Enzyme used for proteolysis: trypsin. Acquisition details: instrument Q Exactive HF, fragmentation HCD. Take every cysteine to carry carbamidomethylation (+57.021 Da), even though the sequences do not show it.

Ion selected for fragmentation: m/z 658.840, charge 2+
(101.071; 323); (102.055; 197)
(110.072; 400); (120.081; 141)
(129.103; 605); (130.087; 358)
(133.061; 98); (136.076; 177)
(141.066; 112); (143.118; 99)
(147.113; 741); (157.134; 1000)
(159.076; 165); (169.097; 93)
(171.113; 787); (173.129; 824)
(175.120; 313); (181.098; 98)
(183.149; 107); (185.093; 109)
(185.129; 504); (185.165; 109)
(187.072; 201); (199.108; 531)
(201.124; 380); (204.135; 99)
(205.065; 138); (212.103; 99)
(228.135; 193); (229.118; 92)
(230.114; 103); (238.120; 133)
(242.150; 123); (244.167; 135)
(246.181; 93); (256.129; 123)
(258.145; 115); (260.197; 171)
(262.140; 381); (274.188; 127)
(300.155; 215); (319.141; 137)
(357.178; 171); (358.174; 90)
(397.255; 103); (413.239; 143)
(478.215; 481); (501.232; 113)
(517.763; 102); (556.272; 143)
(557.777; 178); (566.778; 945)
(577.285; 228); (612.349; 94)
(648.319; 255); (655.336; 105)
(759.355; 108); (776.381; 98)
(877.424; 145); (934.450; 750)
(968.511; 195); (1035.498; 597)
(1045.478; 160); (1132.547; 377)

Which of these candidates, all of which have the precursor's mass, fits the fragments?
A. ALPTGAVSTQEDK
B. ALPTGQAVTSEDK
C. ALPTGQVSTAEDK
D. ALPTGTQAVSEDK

D - ALPTGTQAVSEDK.

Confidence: very strong, 99%
Labelled peaks:
101.071	immonium Q
102.055	immonium E
129.103	y1-H2O
130.087	y1-NH3
141.066	internal TG-H2O
143.118	internal AV-CO
147.113	y1
157.134	a2
159.076	internal TG
171.113	internal AV
181.098	internal PT-H2O
185.129	b2
199.108	internal PT
212.103	internal TQ-H2O
230.114	internal TQ
238.120	internal PTG-H2O
256.129	internal PTG
258.145	internal AVS
262.140	y2
357.178	internal PTGT
358.174	internal GTQA
478.215	y4
556.272	internal PTGTQA
557.777	y11-H2O(2+)
566.778	y11(2+)
577.285	y5
648.319	y6
759.355	y7-NH3
776.381	y7
877.424	y8
934.450	y9
1035.498	y10
1132.547	y11